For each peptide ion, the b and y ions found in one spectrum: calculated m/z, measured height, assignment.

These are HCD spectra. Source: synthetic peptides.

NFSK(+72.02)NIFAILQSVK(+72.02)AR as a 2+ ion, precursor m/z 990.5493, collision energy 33
175.119	77	y(1)
246.156	9	y(2)
262.119	16	b(2)
446.272	14	y(3)
632.373	15	y(5)
760.431	19	y(6)
776.394	8	b(6)
873.515	37	y(7)
986.599	25	y(8)
1057.636	33	y(9)
1204.705	100	y(10)
1317.789	16	y(11)
1431.832	24	y(12)

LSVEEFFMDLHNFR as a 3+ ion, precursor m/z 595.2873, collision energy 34
175.119	19	y(1)
201.123	60	b(2)
287.148	10	y(4)^2
300.192	2	b(3)
322.187	15	y(2)
343.690	9	y(5)^2
401.204	9	y(6)^2
429.234	2	b(4)
436.230	46	y(3)
466.724	18	y(7)^2
540.258	26	y(8)^2
573.289	64	y(4)
613.792	23	y(9)^2
678.314	9	y(10)^2
686.373	76	y(5)
742.835	10	y(11)^2
792.369	4	y(12)^2
801.400	82	y(6)
835.885	3	y(13)^2
932.441	100	y(7)
1079.509	87	y(8)
1226.578	46	y(9)
1355.620	19	y(10)
1484.663	12	y(11)

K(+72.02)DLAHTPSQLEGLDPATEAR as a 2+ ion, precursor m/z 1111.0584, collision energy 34
175.119	11	y(1)
246.156	10	y(2)
316.150	8	b(2)
429.234	14	b(3)
500.271	5	b(4)
637.330	15	b(5)
644.336	100	y(6)
738.378	20	b(6)
929.469	5	y(9)
1058.511	4	y(10)
1171.595	4	y(11)
1483.739	37	y(14)
1577.781	5	b(14)
1584.786	10	y(15)
1721.845	4	y(16)

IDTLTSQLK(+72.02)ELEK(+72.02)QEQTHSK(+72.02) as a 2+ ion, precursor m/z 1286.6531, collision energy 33
219.134	31	y(1)
229.118	29	b(2)
306.166	100	y(2)
330.166	65	b(3)
443.250	32	b(4)
1314.715	16	b(11)

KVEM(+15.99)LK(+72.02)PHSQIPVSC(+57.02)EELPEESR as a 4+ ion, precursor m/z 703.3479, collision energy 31
175.119	10	y(1)
262.151	15	y(2)
309.148	34	y(5)^2
365.690	2	y(6)^2
391.194	5	y(3)
409.228	1	b(6)^2
492.934	5	b(12)^3
520.236	8	y(4)
526.284	2	b(8)^2
569.800	1	b(9)^2
617.289	100	y(5)
633.829	25	b(10)^2
651.325	1	b(16)^3
690.371	40	b(11)^2
694.340	2	b(17)^3
730.373	16	y(6)
738.898	4	b(12)^2
772.867	1	y(13)^2
788.432	10	b(13)^2
817.449	4	b(6)
831.948	8	b(14)^2
859.416	9	y(7)
879.424	4	b(22)^3
948.941	1	y(16)^2
988.458	6	y(8)
997.468	2	y(17)^2
1051.560	1	b(8)
1138.593	1	b(9)
1146.074	1	b(19)^2
1266.651	2	b(10)
1379.735	9	b(11)
1575.856	2	b(13)

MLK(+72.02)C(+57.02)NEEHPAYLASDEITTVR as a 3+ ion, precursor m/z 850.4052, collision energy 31
175.119	40	y(1)
245.132	23	b(2)
274.187	2	y(2)
375.235	5	y(3)
417.222	7	y(7)^2
445.248	13	b(3)
476.283	4	y(4)
589.367	4	y(5)
605.279	1	b(4)
718.375	15	y(13)^2
851.426	100	y(15)^2
920.468	22	y(8)
972.969	2	y(17)^2
991.505	6	y(9)
1052.984	1	y(18)^2
1087.990	13	b(18)^2
1104.589	10	y(10)
1153.042	1	y(19)^2
1267.653	7	y(11)
1338.690	2	y(12)
1435.743	18	y(13)

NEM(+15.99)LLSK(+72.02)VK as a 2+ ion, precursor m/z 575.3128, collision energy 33
147.113	57	y(1)
244.093	5	b(2)
246.181	2	y(2)
391.128	47	b(3)
504.212	21	b(4)
518.291	9	y(8)^2
533.329	61	y(4)
617.296	5	b(5)
646.413	100	y(5)
759.497	54	y(6)
1035.575	5	y(8)

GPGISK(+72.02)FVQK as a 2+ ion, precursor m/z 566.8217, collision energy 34
147.113	72	y(1)
155.081	37	b(2)
212.103	57	b(3)
275.171	17	y(2)
325.187	9	b(4)
374.240	17	y(3)
412.219	7	b(5)
521.308	15	y(4)
538.311	17	y(9)^2
612.335	3	b(6)
721.424	12	y(5)
759.404	2	b(7)
808.456	100	y(6)
858.472	4	b(8)
921.540	16	y(7)
978.562	48	y(8)

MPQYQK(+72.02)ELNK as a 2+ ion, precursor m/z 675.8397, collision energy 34
147.113	100	y(1)
261.156	28	y(2)
357.159	16	b(3)
374.240	14	y(3)
610.320	71	y(9)^2
703.398	25	y(5)
831.457	16	y(6)
994.520	59	y(7)
1122.579	19	y(8)
1219.632	25	y(9)

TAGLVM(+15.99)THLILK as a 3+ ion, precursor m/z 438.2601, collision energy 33
147.113	100	y(1)
173.092	76	b(2)
187.144	27	y(3)^2
230.114	21	b(3)
260.197	48	y(2)
362.739	5	y(6)^2
373.281	16	y(3)
436.257	15	y(7)^2
442.266	3	b(5)
485.791	30	y(8)^2
486.365	25	y(4)
570.844	7	y(10)^2
589.301	4	b(6)
623.424	27	y(5)
724.472	44	y(6)
871.507	39	y(7)
970.575	16	y(8)

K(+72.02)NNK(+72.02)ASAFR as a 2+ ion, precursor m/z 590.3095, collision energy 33
175.119	91	y(1)
315.166	52	b(2)
322.187	20	y(2)
393.224	13	y(3)
429.209	24	b(3)
480.257	55	y(4)
551.294	89	y(5)
629.325	13	b(4)
751.410	39	y(6)
865.453	100	y(7)
979.496	70	y(8)